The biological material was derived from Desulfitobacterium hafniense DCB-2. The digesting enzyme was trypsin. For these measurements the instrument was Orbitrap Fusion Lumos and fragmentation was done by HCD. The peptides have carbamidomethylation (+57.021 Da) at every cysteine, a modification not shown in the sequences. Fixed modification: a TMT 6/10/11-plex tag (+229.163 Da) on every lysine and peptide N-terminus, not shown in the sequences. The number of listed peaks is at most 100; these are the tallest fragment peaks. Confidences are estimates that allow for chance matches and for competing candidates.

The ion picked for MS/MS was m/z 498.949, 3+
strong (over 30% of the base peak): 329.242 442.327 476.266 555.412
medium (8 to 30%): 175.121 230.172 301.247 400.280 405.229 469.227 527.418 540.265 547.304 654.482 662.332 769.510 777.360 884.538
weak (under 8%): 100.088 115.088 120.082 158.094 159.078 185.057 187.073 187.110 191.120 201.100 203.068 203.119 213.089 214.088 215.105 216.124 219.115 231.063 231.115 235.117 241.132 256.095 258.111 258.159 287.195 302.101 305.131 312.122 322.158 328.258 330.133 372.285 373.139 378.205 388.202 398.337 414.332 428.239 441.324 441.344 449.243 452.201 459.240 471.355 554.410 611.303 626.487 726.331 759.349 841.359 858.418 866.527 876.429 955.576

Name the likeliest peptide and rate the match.
VLIVDDAAFM(ox)R [confident]

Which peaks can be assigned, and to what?
m/z 175.121: y1
m/z 322.158: y2
m/z 469.227: y3
m/z 235.117: y3^2
m/z 540.265: y4
m/z 611.303: y5
m/z 726.331: y6
m/z 841.359: y7
m/z 329.242: b1
m/z 442.327: b2
m/z 555.412: b3
m/z 654.482: b4
m/z 769.510: b5
m/z 884.538: b6
m/z 955.576: b7
m/z 158.094: y1-NH3
m/z 258.159: y2-CH4SO
m/z 305.131: y2-NH3
m/z 405.229: y3-CH4SO
m/z 452.201: y3-NH3
m/z 203.119: y3-CH4SO^2
m/z 476.266: y4-CH4SO
m/z 547.304: y5-CH4SO
m/z 662.332: y6-CH4SO
m/z 777.360: y7-CH4SO
m/z 876.429: y8-CH4SO
m/z 866.527: b6-H2O
m/z 301.247: a1
m/z 414.332: a2
m/z 527.418: a3
m/z 626.487: a4
m/z 159.078: internal-DA-CO
m/z 187.073: internal-DA
m/z 187.110: internal-VD-CO
m/z 191.120: internal-AF-CO
m/z 203.068: internal-DD-CO
m/z 215.105: internal-VD
m/z 219.115: internal-AF
m/z 231.063: internal-DD
m/z 258.111: internal-DAA
m/z 302.101: internal-DDA
m/z 330.133: internal-VDD
m/z 373.139: internal-DDAA
m/z 120.082: imm(F)
m/z 230.172: tag ion